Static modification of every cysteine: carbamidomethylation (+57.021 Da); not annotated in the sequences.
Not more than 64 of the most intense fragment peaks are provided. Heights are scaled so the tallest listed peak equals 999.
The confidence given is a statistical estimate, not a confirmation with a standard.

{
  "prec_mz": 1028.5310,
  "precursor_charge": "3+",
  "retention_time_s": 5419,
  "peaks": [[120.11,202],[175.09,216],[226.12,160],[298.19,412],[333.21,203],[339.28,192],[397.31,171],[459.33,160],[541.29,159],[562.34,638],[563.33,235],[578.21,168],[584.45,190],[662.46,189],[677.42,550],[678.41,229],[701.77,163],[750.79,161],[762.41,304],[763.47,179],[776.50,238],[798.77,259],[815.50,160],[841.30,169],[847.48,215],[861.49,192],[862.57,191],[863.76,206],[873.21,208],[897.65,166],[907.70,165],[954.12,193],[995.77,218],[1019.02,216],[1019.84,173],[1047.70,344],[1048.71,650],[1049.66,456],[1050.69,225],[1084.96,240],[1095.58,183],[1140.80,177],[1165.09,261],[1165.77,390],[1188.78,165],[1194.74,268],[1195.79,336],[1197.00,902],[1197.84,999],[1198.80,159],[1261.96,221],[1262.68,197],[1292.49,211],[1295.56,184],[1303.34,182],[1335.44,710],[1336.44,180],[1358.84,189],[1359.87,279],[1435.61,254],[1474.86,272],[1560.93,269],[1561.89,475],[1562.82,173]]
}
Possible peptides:
- ITTVFEPQLIQSLKEQSFM[+15.9949]AVN[+0.9840]GSVGSR [likely]
Measured neutral mass: 3082.571 Da
Peaks accounted for:
120.11	imm(F)
175.09	y1+
298.19	b3-H2O+
339.28	y7++
397.31	b4-H2O+
562.34	y6+ or b5+
677.42	y7+
678.41	y7+ isotope
776.50	y8+
798.77	y22+++ or y15-H2O++
847.48	y9+
907.70	y17++
1084.96	y20++
1197.00	y22++
1261.96	y23++ or b22++
1335.44	y24++
1435.61	y26++

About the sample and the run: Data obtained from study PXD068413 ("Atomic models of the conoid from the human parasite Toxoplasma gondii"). The sample was taken from Toxoplasma gondii. Protein digestion was performed with trypsin. Acquisition was done on Orbitrap Eclipse. Fragment m/z values are accurate only to about 0.5.